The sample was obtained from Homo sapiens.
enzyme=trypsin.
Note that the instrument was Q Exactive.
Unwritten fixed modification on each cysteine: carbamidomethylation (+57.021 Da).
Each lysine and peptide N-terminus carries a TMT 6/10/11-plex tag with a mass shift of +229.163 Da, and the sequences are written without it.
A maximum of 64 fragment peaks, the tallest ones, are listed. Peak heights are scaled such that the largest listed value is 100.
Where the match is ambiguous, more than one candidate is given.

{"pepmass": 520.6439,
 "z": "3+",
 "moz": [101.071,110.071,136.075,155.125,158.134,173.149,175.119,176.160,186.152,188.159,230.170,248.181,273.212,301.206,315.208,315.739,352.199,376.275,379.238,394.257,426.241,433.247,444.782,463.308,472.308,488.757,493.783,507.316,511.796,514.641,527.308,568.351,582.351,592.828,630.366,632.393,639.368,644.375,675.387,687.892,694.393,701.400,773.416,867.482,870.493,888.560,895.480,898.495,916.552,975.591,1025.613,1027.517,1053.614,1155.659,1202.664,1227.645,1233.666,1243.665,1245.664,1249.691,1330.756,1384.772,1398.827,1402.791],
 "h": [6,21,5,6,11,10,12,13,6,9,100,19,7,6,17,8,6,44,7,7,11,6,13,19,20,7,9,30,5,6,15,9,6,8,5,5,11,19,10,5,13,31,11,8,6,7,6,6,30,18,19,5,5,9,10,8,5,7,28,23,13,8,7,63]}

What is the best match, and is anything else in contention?
AKEEHMK 99%

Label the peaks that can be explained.
* 376.275 = y1 +K
* 507.316 = y2 +M
* 644.375 = y3 +H
* 773.416 = y4 +E
* 630.366 = y6 2+ +KE
* 301.206 = b1 +A
* 394.257 = b3 2+ +KE
* 916.552 = b4 +E
* 1053.614 = b5 +H
* 527.308 = b5 2+
* 592.828 = b6 2+ +M
* 273.212 = a1
* 888.560 = a4
* 1025.613 = a5
* 514.641 = precursor-H2O 3+
* 110.071 = immonium H
* 230.170 = tag ion